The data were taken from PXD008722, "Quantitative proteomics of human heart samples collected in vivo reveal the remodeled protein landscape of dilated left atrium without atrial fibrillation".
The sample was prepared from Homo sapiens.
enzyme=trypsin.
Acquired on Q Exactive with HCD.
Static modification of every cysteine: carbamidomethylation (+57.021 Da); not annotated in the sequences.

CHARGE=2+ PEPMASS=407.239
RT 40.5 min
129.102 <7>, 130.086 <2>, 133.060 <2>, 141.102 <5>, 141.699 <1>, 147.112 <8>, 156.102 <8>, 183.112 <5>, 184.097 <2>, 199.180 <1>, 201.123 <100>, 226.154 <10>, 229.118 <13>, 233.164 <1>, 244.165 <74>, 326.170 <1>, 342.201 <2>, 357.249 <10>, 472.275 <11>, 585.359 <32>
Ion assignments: 147.11 = y1, 244.17 = y2, 357.25 = y3, 472.28 = y4, 585.36 = y5, 229.12 = b2, 342.20 = b3, 129.10 = y1-H2O, 130.09 = y1-NH3, 226.15 = y2-H2O, 201.12 = a2, 326.17 = internal DIP
Possible peptides:
* DIIDIPK (likely)
* DLLEVPK (long shot)